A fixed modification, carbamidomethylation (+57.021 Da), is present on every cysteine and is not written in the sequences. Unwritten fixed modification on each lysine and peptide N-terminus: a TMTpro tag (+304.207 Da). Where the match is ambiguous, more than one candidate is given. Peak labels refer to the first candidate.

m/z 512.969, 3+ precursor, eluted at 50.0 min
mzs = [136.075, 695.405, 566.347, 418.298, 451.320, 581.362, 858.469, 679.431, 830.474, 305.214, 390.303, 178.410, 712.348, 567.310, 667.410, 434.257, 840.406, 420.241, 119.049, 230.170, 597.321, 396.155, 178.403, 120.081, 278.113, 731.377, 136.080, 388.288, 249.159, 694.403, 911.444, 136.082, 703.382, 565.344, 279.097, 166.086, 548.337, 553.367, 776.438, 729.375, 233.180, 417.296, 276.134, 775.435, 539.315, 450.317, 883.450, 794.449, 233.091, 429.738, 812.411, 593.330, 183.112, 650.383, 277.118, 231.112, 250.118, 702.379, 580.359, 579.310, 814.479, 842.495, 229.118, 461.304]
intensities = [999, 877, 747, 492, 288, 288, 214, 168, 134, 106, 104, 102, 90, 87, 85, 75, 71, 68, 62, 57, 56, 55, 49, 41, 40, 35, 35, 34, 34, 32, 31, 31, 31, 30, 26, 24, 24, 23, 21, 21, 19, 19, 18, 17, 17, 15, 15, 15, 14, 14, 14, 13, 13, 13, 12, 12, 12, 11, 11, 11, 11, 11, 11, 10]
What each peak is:
imm(Y)	136.075
b3	695.405
y2	566.347
b1	418.298
y1	451.320
b2	581.362
b4	858.469
y3	679.431
a4	830.474
whole tag	305.214
a1	390.303
a3	667.410
internal YN	278.113
y2-H2O	548.337
a2	553.367
internal YN-CO	250.118
y4	842.495
internal LD	229.118
Putative peptide: LYNYLDK, 0.80; else IYNYLDK, 0.20
Mass alone cannot separate the I and L versions.
Neutral mass: 1535.885 Da

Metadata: Species: Homo sapiens. Proteolysis: trypsin. The spectra come from Orbitrap Fusion Lumos, and fragmentation was by HCD.